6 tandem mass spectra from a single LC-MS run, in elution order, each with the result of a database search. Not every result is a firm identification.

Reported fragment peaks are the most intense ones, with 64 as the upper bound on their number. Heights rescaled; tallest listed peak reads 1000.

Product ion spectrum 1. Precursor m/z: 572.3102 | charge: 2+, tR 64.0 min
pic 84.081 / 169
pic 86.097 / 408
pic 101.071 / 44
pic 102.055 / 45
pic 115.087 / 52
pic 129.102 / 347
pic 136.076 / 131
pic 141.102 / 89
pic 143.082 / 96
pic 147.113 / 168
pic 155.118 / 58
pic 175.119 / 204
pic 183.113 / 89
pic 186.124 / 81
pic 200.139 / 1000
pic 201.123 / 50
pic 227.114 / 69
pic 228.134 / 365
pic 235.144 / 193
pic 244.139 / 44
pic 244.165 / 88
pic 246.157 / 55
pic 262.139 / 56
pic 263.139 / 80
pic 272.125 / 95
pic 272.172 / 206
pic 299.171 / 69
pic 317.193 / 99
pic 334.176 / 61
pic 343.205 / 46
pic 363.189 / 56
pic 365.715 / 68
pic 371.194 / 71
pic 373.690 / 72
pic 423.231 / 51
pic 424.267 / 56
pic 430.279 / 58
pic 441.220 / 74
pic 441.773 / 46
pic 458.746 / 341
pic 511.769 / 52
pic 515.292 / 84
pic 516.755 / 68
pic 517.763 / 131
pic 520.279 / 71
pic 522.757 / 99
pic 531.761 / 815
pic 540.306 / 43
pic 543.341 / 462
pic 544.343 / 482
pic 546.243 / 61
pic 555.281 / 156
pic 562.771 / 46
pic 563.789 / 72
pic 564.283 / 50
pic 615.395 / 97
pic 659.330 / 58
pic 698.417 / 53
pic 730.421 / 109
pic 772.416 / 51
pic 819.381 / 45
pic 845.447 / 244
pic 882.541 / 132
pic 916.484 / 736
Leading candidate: NIADDK[+57.0215]IAAR
Certainty: likely, 75%
Not ruled out: none of these [unlikely, 25%]
Precursor neutral mass: 1142.606 Da
Assignments: 86.097 -> immonium L/I | 115.087 -> internal AA-CO | 143.082 -> internal AA | 175.119 -> y1 | 200.139 -> a2 | 228.134 -> b2 | 246.157 -> y2 | 299.171 -> b3 | 317.193 -> y3 | 365.715 -> y6^2 | 423.231 -> y7^2 | 430.279 -> y4 | 441.220 -> b8-NH3^2 | 458.746 -> y8^2 | 515.292 -> y9^2 | 615.395 -> y5 | 730.421 -> y6 | 845.447 -> y7 | 916.484 -> y8

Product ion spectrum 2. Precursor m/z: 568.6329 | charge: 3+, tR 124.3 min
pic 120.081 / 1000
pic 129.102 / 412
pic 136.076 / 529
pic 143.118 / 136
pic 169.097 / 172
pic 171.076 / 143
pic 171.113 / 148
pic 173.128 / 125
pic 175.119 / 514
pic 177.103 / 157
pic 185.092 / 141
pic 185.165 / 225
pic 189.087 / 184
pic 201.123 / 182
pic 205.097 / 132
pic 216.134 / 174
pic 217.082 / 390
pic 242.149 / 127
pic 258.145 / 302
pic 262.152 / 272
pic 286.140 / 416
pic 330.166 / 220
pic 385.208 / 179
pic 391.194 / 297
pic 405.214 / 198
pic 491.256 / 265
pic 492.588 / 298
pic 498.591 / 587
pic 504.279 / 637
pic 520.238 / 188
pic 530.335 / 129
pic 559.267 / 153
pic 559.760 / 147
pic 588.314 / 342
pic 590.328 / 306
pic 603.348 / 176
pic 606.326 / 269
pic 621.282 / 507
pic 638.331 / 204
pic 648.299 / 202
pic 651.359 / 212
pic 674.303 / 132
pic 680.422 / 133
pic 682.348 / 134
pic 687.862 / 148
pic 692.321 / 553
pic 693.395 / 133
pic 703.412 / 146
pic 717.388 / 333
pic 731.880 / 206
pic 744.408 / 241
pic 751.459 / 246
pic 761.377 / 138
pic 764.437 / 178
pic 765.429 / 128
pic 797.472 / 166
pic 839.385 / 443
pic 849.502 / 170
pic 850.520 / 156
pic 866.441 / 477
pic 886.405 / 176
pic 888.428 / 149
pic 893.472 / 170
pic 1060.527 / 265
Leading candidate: TDLVSKN[+0.9840]EVNVLESR
Certainty: confident, 98%
Not ruled out: n/a
Molecular formula: C71H122N20O28
Explained intensity: 25%
Precursor neutral mass: 1702.877 Da
Assignments: 175.119 -> y1 | 189.087 -> a2 | 217.082 -> b2 | 262.152 -> y2 | 330.166 -> b3 | 391.194 -> y3 | 504.279 -> y4 | 603.348 -> y5 | 638.331 -> y11^2 | 687.862 -> y12^2 | 717.388 -> y6 | 744.408 -> y13^2 | 888.428 -> b8 | 1060.527 -> y9

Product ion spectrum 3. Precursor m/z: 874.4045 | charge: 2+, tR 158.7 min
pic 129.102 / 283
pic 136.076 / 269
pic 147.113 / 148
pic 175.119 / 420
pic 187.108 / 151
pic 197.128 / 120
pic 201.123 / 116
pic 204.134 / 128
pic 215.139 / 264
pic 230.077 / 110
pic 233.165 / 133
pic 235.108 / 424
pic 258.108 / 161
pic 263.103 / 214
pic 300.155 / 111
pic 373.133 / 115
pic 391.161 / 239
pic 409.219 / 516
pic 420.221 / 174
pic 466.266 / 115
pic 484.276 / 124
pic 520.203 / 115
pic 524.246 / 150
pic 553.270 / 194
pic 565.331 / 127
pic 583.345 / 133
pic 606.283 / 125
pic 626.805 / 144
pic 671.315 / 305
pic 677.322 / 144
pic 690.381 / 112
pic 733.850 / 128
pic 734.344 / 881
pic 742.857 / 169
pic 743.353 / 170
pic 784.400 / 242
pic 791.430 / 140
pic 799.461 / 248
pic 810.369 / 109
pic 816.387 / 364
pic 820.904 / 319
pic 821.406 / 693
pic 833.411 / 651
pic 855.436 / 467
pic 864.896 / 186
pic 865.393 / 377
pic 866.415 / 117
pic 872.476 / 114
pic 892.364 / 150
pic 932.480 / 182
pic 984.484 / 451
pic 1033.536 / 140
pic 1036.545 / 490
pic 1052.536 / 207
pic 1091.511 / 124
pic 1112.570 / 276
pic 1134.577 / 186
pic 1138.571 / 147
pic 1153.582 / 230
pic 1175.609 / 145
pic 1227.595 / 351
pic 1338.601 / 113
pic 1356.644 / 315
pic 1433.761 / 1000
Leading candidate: DFQEDKEALFDAYR via the M+1 peak
Certainty: confident, 99%
Not ruled out: n/a
Molecular formula: C78H111N19O27
Explained intensity: 47%
Precursor neutral mass: 1746.794 Da (M+1 peak)
Assignments: 136.076 -> immonium Y | 175.119 -> y1 | 235.108 -> a2 | 258.108 -> internal QE | 263.103 -> b2 | 373.133 -> internal QED | 391.161 -> b3 | 409.219 -> y3 | 520.203 -> b4 | 524.246 -> y4 | 671.315 -> y5 | 733.850 -> y12-H2O^2 | 734.344 -> y12-NH3^2 | 742.857 -> y12^2 | 743.353 -> y12^2 iso1 | 784.400 -> y6 | 816.387 -> y13^2 | 855.436 -> y7 | 864.896 -> p-H2O^2 | 865.393 -> p-NH3^2 | 892.364 -> b7 | 984.484 -> y8 | 1112.570 -> y9 | 1227.595 -> y10 | 1356.644 -> y11

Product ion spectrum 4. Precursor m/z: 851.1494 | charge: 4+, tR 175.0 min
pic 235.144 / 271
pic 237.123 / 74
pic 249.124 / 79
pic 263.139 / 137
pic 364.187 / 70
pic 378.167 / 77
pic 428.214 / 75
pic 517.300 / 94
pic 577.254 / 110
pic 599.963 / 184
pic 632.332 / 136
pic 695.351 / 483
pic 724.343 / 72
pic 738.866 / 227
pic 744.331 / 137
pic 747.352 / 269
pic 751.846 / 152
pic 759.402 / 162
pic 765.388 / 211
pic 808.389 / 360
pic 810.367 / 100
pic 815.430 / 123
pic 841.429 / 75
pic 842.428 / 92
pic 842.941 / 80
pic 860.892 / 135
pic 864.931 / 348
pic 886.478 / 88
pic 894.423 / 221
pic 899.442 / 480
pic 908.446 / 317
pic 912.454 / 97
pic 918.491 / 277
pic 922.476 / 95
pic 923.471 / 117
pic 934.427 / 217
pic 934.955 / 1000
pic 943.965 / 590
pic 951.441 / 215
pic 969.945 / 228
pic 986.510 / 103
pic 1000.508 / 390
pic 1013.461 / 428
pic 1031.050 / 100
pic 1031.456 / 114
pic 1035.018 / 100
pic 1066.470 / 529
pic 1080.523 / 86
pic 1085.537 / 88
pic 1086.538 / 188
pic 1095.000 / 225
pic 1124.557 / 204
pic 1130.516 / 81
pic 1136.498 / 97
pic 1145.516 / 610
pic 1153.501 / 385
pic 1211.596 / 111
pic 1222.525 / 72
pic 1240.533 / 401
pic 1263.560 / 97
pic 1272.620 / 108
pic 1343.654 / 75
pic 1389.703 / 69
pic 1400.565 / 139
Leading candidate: FTQGYRPM[+15.9949]EHPAALLSALC[+57.0215]SSN[+0.9840]GFDDEQLK via the M+2 peak
Certainty: probable, 90%
Not ruled out: n/a
Molecular formula: C147H223N39O50S2
Explained intensity: 48%
Precursor neutral mass: 3400.568 Da (M+2 peak)
Assignments: 249.124 -> b2 | 517.300 -> y4 | 577.254 -> y10^2 | 747.352 -> y6 | 751.846 -> b13^2 | 808.389 -> b14^2 | 864.931 -> b15^2 | 894.423 -> y7 | 899.442 -> b16-H2O^2 | 908.446 -> b16^2 | 934.955 -> b17-H2O^2 | 943.965 -> b17^2 | 951.441 -> y8 | 1000.508 -> b18^2 | 1066.470 -> y9 | 1080.523 -> b19^2 | 1153.501 -> y10 | 1222.525 -> y11-H2O | 1240.533 -> y11 | 1263.560 -> b10 | 1400.565 -> y12

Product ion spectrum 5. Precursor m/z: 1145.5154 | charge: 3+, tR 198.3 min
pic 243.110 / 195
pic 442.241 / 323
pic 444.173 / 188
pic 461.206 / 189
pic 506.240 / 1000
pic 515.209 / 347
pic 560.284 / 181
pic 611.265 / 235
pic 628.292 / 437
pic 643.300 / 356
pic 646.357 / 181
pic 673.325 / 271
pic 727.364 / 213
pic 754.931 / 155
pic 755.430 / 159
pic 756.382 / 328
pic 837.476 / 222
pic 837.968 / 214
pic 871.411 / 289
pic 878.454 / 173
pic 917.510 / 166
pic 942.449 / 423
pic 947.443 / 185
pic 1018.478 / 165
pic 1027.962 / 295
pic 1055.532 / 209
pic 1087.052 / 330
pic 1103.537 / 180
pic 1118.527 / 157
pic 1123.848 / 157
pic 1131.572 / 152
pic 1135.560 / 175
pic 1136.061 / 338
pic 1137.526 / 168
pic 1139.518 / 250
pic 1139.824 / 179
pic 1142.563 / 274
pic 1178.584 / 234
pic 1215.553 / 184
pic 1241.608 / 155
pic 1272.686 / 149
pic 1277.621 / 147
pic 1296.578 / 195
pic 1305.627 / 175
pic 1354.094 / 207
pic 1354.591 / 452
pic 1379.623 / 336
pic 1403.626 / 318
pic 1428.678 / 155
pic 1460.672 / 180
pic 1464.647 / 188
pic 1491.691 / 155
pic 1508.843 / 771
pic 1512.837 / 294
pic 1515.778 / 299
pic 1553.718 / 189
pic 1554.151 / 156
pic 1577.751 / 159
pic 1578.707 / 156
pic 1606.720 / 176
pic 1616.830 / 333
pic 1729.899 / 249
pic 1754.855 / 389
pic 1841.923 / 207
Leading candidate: DNVDALVDYMKDPTSYDGEYSIADLHPSM[+15.9949]R via the M+1 peak
Certainty: probable, 95%
Not ruled out: n/a
Molecular formula: C147H221N37O54S2
Explained intensity: 46%
Precursor neutral mass: 3433.524 Da (M+1 peak)
Assignments: 442.241 -> y4-CH4SO | 444.173 -> b4 | 506.240 -> y4 | 515.209 -> b5 | 611.265 -> b6-NH3 | 628.292 -> b6 | 643.300 -> y5 | 727.364 -> b7 | 756.382 -> y6 | 871.411 -> y7 | 878.454 -> y8-CH4SO | 942.449 -> y8 | 1027.962 -> y18^2 | 1055.532 -> y9 | 1123.848 -> p-CH4SO^3 | 1142.563 -> y10 | 1296.578 -> y22^2 | 1305.627 -> y11 | 1354.094 -> y23^2 | 1354.591 -> y23^2 iso1 | 1379.623 -> b12 | 1403.626 -> y24^2 | 1464.647 -> b26^2 | 1491.691 -> y13 | 1606.720 -> y14

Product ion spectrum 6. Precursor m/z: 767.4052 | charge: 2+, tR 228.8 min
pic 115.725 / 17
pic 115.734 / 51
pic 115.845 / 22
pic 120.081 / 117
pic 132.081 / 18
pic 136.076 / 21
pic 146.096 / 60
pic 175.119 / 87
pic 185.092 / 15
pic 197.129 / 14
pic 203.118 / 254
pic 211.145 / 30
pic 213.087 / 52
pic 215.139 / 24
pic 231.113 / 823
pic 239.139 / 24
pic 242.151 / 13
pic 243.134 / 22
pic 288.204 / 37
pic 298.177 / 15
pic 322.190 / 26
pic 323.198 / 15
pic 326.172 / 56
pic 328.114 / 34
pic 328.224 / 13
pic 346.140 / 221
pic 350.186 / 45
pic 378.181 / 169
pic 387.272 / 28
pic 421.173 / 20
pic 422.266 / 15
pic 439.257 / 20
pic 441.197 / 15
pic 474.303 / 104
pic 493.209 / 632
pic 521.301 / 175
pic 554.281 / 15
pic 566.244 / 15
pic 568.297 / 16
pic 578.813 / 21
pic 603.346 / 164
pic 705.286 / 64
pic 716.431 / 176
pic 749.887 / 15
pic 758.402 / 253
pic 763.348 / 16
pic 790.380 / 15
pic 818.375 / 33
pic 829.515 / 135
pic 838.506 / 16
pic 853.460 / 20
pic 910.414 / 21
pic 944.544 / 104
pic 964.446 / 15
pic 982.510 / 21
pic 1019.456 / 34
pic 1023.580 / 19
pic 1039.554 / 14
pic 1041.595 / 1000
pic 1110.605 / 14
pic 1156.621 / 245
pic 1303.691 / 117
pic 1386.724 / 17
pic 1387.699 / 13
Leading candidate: [+26.0157]-FGFDPDLLESVLR
Certainty: probable, 85%
Not ruled out: none of these [unlikely, 15%]
Explained intensity: 87%
Precursor neutral mass: 1532.796 Da
Assignments: 120.081 -> immonium F | 146.096 -> a1 | 175.119 -> y1 | 185.092 -> internal DP-CO | 203.118 -> a2 | 213.087 -> internal DP | 215.139 -> internal LE-CO | 231.113 -> b2 | 243.134 -> internal LE | 288.204 -> y2 | 326.172 -> internal PDL | 328.114 -> internal DPD | 350.186 -> a3 | 378.181 -> b3 | 387.272 -> y3 | 439.257 -> internal PDLL | 441.197 -> internal DPDL | 474.303 -> y4 | 493.209 -> b4 | 521.301 -> y9^2 | 568.297 -> internal PDLLE | 578.813 -> y10^2 | 603.346 -> y5 | 705.286 -> b6 | 716.431 -> y6 | 758.402 -> p-H2O^2 | 790.380 -> a7 | 818.375 -> b7 | 829.515 -> y7 | 944.544 -> y8 | 1023.580 -> y9-H2O | 1041.595 -> y9 | 1156.621 -> y10 | 1303.691 -> y11

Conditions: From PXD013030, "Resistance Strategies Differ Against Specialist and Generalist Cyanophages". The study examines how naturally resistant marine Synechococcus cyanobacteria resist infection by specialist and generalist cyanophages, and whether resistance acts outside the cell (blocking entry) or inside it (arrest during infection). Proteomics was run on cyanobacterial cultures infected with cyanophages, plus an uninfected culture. The digesting enzyme was trypsin. Mass spectrometer Q Exactive, fragmentation HCD.